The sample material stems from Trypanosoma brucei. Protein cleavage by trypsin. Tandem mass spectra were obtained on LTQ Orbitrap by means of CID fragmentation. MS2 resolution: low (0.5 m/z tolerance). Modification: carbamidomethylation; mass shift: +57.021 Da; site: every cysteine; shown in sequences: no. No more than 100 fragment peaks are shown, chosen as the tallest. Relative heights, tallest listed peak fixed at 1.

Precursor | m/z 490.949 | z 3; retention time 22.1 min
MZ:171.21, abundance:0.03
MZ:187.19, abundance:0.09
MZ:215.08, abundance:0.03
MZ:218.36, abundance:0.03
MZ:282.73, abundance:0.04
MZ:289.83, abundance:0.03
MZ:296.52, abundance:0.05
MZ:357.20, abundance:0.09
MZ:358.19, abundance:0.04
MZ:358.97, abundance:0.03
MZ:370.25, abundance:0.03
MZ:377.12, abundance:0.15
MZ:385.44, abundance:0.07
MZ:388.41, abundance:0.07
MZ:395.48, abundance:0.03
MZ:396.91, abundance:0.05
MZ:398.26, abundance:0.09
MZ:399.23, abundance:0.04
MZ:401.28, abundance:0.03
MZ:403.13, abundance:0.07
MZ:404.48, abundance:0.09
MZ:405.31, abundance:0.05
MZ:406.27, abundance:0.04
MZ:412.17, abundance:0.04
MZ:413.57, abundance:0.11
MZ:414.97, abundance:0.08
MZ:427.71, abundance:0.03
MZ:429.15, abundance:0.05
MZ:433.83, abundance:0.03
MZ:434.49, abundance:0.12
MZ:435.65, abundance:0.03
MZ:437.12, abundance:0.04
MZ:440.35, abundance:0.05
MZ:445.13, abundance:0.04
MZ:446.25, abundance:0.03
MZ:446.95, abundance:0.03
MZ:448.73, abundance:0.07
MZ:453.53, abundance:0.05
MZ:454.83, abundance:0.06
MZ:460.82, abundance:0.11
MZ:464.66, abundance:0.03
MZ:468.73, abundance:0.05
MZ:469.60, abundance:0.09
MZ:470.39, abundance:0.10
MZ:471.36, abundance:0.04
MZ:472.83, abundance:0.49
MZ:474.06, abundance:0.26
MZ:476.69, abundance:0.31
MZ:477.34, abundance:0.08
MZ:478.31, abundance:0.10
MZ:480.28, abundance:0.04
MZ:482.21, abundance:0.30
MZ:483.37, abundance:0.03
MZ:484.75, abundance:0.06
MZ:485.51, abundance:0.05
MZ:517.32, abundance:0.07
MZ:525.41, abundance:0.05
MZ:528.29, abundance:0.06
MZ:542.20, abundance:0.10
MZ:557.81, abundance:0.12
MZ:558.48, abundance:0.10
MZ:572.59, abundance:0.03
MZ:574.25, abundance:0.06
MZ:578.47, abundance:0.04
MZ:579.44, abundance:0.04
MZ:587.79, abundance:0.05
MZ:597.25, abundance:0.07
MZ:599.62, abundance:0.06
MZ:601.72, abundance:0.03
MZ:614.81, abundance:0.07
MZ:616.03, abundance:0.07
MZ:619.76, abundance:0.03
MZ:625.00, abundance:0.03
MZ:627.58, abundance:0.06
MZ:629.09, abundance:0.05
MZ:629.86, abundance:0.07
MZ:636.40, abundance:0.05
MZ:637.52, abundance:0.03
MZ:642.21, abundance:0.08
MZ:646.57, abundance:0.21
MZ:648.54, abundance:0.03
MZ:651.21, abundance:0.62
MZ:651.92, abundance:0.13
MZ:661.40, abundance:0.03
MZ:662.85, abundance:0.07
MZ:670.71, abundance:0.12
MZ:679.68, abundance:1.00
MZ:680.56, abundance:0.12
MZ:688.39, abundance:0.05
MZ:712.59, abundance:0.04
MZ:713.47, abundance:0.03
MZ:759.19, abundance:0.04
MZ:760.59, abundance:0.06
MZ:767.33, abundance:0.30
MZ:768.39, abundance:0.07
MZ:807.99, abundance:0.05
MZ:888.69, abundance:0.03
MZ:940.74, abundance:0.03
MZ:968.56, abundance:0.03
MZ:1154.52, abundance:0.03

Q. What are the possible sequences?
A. {"LGADRAKLEEVAAK": "99%"}

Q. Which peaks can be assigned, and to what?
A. [(679.68, "y13^2"), (651.21, "y12^2"), (646.57, "y6"), (670.71, "y13-H2O^2 or y13-NH3^2"), (557.81, "y10^2"), (434.49, "y12^3"), (413.57, "b8^2"), (542.20, "b10^2"), (404.48, "b8-H2O^2"), (357.20, "b4"), (517.32, "y5"), (171.21, "b2")]